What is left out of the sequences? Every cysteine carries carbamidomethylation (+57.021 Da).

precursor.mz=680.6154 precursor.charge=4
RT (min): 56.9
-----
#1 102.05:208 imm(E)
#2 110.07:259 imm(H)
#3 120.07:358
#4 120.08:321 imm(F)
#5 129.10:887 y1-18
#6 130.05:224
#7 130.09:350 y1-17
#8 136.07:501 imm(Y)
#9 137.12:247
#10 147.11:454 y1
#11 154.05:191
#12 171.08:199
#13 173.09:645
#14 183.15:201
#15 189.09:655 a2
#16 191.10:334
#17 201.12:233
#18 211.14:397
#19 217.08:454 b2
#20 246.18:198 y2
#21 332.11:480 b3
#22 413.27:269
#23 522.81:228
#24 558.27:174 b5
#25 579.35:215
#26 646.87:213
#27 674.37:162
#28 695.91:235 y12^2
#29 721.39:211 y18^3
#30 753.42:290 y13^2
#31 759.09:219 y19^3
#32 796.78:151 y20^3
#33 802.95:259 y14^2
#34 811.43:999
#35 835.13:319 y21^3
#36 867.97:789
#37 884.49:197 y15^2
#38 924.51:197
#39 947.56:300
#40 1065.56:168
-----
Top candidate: SEDLLKEHYVDLKDRPFFAGLVK
Probability: 90%
Could also be: none found
Modifications: none
Calculated mass: 2718.4381 Da
Explained intensity: 51%
Organism: Homo sapiens
Observed mass: 2718.432 Da

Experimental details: The sample was sourced from Homo sapiens. Conditions of this sample: material: cell lysate; method: SILAC, Q Exactive; silac pair: MCF-10A vs MCF-7. Fragmentation mode: HCD.